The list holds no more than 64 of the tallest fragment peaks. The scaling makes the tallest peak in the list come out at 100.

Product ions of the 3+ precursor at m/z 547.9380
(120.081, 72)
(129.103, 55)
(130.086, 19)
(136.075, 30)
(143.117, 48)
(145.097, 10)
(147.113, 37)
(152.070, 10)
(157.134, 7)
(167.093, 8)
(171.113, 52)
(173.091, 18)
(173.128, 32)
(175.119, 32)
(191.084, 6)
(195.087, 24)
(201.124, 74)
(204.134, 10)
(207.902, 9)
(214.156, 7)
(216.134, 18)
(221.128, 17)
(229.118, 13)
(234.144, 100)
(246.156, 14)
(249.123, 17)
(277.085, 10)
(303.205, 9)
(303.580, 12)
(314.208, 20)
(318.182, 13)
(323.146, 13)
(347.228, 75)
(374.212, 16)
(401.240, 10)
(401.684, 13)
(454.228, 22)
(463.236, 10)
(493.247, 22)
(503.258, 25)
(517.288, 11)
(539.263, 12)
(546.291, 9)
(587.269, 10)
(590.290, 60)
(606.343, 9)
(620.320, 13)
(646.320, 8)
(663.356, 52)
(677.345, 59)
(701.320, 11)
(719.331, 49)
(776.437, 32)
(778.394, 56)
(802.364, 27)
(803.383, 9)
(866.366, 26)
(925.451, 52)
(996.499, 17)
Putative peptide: GHQVALGLM[Oxidation]ESEQAR
Confidence: 99%
Monoisotopic mass: 1640.7941 Da; Backbone bonds with an ion: 11 of 14; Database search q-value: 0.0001; Organism: Bos taurus; Precursor neutral mass: 1640.792 Da
What each peak is: a2 (167.093), y1 (175.119), b2 (195.087), y2 (246.156), b3 (323.146), y3 (374.212), b5 (493.247), y4 (503.258), y5 (590.290), b7 (663.356), y6-H2O (701.320), y6 (719.331), b8 (776.437), y7-CH4SO (802.364), y7 (866.366)

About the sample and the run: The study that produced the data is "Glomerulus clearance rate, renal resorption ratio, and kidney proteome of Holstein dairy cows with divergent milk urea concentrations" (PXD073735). The sample was sourced from Bos taurus. Recorded for this sample: strain: German Holstein; material: kidney cortex and medulla; medium: total mixed ration, 15% crude protein. The protease used was trypsin. The instrument used was Q Exactive HF.